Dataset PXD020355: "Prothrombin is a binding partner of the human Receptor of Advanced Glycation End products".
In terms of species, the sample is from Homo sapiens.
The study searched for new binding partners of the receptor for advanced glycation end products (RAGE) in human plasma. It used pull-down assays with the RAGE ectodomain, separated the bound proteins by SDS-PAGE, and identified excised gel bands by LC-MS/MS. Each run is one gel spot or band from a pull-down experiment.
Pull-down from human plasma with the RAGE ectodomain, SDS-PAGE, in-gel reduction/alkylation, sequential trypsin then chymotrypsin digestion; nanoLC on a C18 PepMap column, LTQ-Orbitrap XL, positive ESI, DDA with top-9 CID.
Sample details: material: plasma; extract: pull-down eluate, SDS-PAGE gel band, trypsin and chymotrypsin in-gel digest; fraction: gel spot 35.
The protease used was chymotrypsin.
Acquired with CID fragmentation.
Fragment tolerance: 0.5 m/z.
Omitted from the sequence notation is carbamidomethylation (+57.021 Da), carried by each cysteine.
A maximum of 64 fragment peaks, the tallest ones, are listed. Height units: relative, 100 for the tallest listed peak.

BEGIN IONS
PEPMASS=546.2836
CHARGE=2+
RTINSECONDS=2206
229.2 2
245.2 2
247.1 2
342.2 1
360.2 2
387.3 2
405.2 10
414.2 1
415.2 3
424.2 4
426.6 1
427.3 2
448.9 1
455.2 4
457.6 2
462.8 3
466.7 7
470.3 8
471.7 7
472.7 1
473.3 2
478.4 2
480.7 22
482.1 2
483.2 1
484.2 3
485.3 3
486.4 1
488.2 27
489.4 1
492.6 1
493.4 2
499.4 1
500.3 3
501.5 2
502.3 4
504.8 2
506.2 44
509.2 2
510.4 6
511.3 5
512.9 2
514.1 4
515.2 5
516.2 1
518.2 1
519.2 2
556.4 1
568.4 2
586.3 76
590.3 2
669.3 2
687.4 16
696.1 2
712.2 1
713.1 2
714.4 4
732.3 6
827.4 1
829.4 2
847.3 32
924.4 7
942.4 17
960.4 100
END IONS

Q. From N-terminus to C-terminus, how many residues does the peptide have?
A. 10 amino acid residues.

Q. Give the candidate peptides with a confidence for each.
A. {"VFGTTPEDIL": 0.99}

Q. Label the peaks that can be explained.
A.
mz,ion
229.2,b2-H2O
405.2,b4
488.2,b5-H2O
489.4,b5-H2O isotope
506.2,b5
586.3,y5
669.3,y6-H2O
687.4,y6
714.4,b7-H2O
732.3,b7
847.3,b8
942.4,b9-H2O
960.4,b9

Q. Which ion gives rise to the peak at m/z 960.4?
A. Peak m/z 960.4 -> b9: the first 9 residues (VFGTTPEDI), charge 1+.

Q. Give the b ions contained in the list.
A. b4, b5, b7, b8 and b9.

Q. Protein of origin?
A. Thrombospondin-1 (THBS1, P07996), residues 218 to 227.

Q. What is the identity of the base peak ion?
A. The ion observed at m/z 960.4 is b9. It represents the first 9 residues (VFGTTPEDI), charge 1+.